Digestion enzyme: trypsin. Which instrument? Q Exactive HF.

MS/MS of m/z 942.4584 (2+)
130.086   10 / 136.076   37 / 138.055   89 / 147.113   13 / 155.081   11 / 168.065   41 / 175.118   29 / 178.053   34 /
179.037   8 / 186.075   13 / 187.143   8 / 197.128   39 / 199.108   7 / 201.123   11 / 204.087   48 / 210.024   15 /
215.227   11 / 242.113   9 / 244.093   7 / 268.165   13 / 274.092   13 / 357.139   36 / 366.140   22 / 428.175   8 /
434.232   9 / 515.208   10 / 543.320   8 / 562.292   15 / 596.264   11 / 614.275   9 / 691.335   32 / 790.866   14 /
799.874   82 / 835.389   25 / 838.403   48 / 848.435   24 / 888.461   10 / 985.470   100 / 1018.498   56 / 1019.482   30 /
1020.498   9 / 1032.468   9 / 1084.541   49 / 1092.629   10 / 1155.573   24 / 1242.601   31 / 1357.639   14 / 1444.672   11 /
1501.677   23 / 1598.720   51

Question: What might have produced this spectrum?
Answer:
  LTAPGSDSAVFFEQGTTR [high]

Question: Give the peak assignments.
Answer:
m/z 155.081: internal PG
m/z 175.118: y1
m/z 187.143: a2
m/z 197.128: b2-H2O
m/z 242.113: internal PGS
m/z 268.165: b3-H2O
m/z 357.139: internal PGSD
m/z 434.232: y4
m/z 515.208: internal PGSDSA
m/z 562.292: y5
m/z 691.335: y6
m/z 790.866: y15-H2O++
m/z 799.874: y15++
m/z 835.389: y16++
m/z 838.403: y7
m/z 985.470: y8
m/z 1084.541: y9
m/z 1155.573: y10
m/z 1242.601: y11
m/z 1357.639: y12
m/z 1444.672: y13
m/z 1501.677: y14
m/z 1598.720: y15

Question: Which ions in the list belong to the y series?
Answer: y1, y4, y5, y6, y7, y8, y9, y10, y11, y12, y13, y14, y15 and y16.

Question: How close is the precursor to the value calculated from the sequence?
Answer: We calculate m/z 942.4603, so the error is -2.0 ppm.

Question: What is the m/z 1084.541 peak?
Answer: m/z 1084.541 represents y9, namely the last 9 residues (VFFEQGTTR), charge 1+.

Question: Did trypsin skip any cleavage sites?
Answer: No missed cleavages.